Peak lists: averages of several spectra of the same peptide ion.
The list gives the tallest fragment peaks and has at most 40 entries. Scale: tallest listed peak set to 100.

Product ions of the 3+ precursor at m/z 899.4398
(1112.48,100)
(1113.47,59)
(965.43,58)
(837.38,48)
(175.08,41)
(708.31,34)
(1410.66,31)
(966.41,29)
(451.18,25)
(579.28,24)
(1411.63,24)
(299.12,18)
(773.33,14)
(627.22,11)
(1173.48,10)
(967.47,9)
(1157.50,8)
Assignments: 1112.48: y8; 1113.47: y8 M+1; 965.43: y7; 837.38: y6; 175.08: y1; 708.31: y5; 1410.66: y11; 966.41: y7 M+1; 451.18: y3; 579.28: y4; 1411.63: y11 M+1; 773.33: b7; 627.22: b6-NH3; 1173.48: b11
Best candidate: DLNTAEELSAELGQLFQEEQLYR (prob. 0.90)
Molecular formula: C117H182N30O43 | Theoretical neutral mass: 2695.2977 Da | Matched intensity: 94% | Backbone bonds with an ion: 10 of 22 | Residues whose order the peaks leave open: D1-E7, L8-E11, G13-L15, L21-Y22

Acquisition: Biological source: Zea mays. The data were collected using HCD fragmentation. Expect fragment mass errors of up to 0.5 m/z.